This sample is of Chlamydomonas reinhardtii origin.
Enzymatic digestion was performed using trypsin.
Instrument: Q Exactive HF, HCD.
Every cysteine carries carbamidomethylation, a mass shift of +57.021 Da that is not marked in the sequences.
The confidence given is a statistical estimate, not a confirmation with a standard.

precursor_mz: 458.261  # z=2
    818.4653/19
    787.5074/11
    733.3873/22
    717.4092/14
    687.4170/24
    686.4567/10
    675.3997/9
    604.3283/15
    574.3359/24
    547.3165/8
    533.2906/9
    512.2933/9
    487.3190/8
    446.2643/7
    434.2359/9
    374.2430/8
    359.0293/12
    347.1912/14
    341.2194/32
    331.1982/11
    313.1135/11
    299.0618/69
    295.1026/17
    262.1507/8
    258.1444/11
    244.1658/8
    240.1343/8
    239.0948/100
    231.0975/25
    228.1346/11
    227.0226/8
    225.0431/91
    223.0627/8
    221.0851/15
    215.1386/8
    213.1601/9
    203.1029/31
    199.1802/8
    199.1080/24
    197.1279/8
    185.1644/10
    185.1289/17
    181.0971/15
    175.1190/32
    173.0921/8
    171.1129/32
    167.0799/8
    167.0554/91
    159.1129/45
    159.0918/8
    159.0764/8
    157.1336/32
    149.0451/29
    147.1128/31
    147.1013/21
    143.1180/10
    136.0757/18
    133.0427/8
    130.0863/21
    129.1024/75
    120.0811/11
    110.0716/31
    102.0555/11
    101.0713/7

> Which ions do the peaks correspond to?
102.0555 -> immonium E | 129.1024 -> y1-H2O+ | 130.0863 -> y1-NH3+ | 147.1128 -> y1+ | 171.1129 -> a2+ | 181.0971 -> b2-H2O+ | 199.1080 -> b2+ | 258.1444 -> y2-H2O+ | 347.1912 -> y3+ | 446.2643 -> y4+ | 533.2906 -> y5+ | 604.3283 -> y6+ | 717.4092 -> y7+ | 818.4653 -> y8+

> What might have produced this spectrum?
PTLASVAEK (0.99)

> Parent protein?
1,3-beta-glucan synthase (CHLRE_13g574900v5, A0A2K3CZX6), residues 1142 to 1150.

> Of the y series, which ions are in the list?
y1, y3, y4, y5, y6, y7 and y8.

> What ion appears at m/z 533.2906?
At m/z 533.2906 the ion is y5+, which denotes the last 5 residues (SVAEK), charge 1+.